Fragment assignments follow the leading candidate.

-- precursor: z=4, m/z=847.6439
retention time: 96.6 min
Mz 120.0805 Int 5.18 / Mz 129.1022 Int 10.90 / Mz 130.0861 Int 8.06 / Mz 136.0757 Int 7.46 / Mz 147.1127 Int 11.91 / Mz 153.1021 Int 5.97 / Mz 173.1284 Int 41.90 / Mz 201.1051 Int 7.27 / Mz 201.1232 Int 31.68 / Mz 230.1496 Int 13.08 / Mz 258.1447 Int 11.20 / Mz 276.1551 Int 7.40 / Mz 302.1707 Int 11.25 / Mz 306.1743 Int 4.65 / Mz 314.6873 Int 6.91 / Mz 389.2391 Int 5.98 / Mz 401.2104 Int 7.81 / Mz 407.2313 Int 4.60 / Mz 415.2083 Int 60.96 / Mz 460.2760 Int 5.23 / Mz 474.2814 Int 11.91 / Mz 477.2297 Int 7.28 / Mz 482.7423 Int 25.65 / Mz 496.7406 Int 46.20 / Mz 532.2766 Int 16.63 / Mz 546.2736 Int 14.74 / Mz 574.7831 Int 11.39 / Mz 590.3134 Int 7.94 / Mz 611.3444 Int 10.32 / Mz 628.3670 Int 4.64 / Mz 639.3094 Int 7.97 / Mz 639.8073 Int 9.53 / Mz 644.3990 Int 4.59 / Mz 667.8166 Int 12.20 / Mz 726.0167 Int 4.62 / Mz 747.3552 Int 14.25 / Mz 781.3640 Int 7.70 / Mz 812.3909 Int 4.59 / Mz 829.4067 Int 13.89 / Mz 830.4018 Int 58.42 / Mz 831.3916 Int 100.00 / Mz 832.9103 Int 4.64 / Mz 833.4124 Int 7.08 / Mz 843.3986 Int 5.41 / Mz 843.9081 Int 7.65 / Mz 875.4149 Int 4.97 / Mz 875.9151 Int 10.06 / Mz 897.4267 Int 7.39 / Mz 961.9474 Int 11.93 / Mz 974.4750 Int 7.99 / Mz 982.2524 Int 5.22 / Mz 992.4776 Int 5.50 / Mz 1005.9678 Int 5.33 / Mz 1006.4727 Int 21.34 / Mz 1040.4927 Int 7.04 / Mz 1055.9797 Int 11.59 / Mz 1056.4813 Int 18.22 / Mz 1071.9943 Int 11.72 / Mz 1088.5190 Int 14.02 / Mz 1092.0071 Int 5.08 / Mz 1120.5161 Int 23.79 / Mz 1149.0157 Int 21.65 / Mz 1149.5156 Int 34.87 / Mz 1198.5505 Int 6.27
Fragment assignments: imm F at 120.0805, y1-H2O+ at 129.1022, y1-NH3+ at 130.0861, imm Y at 136.0757, y1+ at 147.1127, y2-H2O+ at 258.1447, y2+ at 276.1551, b5++ at 306.1743, y3+ at 389.2391, b6++ at 415.2083, y4+ at 460.2760, b4+ at 474.2814, b7++ at 496.7406, b8++ at 546.2736, b9++ at 574.7831, b5+ at 611.3444, b10++ at 639.3094, b10++ isotope at 639.8073, y6+ at 644.3990, b11++ at 667.8166, b6-NH3+ at 812.3909, b6+ at 829.4067, y15++ at 832.9103, y15++ isotope at 833.4124, y16++ at 897.4267, y17++ at 961.9474, b7+ at 992.4776, y19++ at 1055.9797, y19++ isotope at 1056.4813, y21++ at 1149.0157, y21++ isotope at 1149.5156, y22++ at 1198.5505
Leading candidate: RAFVHW(diox)YVGEGMEEGEFSEAREDLAALEK
P(correct): 90%
Molecular formula: C149H219N39O50S
Calculated monoisotopic mass: 3386.5514 Da
Mass error: -1.4 ppm
Explained intensity: 45%
Bonds covered: 16 of 28
Neutral mass: 3386.546 Da

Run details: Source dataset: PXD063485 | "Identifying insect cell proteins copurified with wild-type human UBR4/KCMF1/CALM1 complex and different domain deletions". The sample was taken from Trichoplusia ni. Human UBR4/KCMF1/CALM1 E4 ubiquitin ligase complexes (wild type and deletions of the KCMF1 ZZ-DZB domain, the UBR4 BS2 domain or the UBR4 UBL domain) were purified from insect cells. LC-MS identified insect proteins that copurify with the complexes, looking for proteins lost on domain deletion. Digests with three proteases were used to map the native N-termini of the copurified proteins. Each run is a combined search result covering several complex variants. Conditions of this sample: strain: High Five cells; material: purified recombinant human UBR4/KCMF1/CALM1 complex with copurified insect proteins; extract: HisTrap affinity and size-exclusion purification. The proteins were cleaved with trypsin. Instrument used: Orbitrap Exploris 480. Fragmentation used: HCD.